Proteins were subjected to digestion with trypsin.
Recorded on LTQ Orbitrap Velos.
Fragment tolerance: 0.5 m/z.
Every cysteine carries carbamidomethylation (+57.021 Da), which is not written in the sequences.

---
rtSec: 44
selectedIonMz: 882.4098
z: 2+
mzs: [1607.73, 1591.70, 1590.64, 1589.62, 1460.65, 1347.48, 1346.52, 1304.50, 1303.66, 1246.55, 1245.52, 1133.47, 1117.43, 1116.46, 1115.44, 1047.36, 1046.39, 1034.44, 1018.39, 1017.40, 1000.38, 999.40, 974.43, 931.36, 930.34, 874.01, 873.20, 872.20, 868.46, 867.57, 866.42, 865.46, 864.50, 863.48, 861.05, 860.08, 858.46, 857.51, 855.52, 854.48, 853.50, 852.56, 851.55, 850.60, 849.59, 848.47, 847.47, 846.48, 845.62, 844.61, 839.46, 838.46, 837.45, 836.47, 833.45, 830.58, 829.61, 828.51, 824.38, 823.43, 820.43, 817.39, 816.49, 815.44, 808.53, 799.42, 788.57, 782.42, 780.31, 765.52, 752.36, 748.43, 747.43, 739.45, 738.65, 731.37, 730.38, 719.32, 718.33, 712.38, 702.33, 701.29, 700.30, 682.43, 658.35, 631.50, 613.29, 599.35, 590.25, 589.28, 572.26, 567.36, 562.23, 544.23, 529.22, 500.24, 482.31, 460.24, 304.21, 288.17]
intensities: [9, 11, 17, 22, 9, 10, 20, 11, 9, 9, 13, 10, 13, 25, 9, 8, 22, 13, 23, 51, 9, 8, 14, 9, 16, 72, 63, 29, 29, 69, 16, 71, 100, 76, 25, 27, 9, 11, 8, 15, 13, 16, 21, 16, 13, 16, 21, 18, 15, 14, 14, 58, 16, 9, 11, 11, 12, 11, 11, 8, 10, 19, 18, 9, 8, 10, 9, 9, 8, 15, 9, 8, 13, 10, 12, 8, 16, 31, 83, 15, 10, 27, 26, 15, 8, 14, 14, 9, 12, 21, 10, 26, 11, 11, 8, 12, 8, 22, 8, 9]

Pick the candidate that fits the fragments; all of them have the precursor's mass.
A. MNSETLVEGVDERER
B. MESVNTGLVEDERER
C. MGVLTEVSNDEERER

Candidate C. Matches among the b and y ions: 9 for A, 12 for B and 21 for C.

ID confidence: 99%
Explained peaks: 304.21: y2, 460.24: y3, 589.28: y4, 718.33: y5, 833.45: y6, 1034.44: y8, 1133.47: y9, 567.36: y9²⁺, 682.43: y11²⁺, 788.57: y13²⁺, 288.17: b3, 730.38: b7, 817.39: b8, 1046.39: b10, 1304.50: b12, 1460.65: b13, 1589.62: b14, 572.26: y4-NH3, 700.30: y5-H2O, 701.29: y5-NH3, 930.34: y7-NH3, 1017.40: y8-NH3, 1115.44: y9-H2O, 1116.46: y9-NH3, 1245.52: y10-NH3, 1346.52: y11-NH3, 613.29: b6-H2O, 712.38: b7-H2O, 799.42: b8-H2O, 873.20: parent-H2O²⁺, 702.33: y5-NH3 13C, 719.32: y5 13C, 731.37: b7 13C, 1018.39: y8-NH3 13C, 1047.36: b10 13C, 1117.43: y9-NH3 13C, 1246.55: y10-NH3 13C, 1347.48: y11-NH3 13C, 1590.64: b14 13C